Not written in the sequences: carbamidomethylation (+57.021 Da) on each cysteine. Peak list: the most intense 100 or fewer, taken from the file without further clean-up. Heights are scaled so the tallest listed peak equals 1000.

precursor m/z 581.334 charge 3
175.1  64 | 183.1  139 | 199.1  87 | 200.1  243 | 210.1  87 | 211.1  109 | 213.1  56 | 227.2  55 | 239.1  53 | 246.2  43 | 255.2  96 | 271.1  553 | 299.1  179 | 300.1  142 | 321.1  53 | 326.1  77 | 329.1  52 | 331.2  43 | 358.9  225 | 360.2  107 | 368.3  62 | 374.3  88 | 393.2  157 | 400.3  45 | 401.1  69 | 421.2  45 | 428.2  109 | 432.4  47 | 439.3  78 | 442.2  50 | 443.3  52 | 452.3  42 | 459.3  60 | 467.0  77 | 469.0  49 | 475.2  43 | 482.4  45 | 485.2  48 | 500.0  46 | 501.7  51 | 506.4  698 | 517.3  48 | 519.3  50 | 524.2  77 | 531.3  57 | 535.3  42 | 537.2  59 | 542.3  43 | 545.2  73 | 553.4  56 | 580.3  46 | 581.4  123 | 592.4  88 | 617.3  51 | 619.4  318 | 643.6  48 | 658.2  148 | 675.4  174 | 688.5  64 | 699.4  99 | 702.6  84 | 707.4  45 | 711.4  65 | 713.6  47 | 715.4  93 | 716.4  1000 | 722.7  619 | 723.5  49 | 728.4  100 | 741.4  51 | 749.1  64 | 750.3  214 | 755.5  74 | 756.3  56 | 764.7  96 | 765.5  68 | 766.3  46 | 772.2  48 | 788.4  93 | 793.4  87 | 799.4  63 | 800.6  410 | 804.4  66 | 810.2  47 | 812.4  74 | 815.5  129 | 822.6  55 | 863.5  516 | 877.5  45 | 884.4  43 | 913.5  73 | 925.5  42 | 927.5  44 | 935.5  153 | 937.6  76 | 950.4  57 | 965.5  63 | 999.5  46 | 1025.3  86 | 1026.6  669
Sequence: AAGVEMRPTLPIIFAR, secure, 99%
Bond coverage: 13 of 15
Peak assignments:
  175.1 y1
  200.1 b3
  246.2 y2
  299.1 b4
  358.9 y6^2
  393.2 y3
  428.2 b5
  506.4 y4
  592.4 y10^2
  619.4 y5
  658.2 y11^2
  675.4 b13^2
  699.4 y6-NH3
  715.4 b7
  716.4 y6
  722.7 y12^2
  800.6 y14^2
  812.4 b8
  1026.6 b10

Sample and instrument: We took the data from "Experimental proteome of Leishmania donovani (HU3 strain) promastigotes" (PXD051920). The sample was taken from Leishmania donovani. Mid-log promastigotes lysed in SDS/urea buffer; S-Trap trypsin digestion or short-run SDS-PAGE in-gel digestion with trypsin or chymotrypsin; C18 desalting; nanoLC (180 min gradient, C18) on LTQ-Orbitrap Velos Pro, top-20 DDA with dynamic exclusion. The sample: strain: HU3; material: promastigote cells; time: mid-logarithmic growth phase; medium: RPMI with 10% fetal bovine serum and hemin. Proteins were proteolysed with trypsin. Data acquired on LTQ Orbitrap Velos. MS2 resolution: low (0.5 m/z tolerance).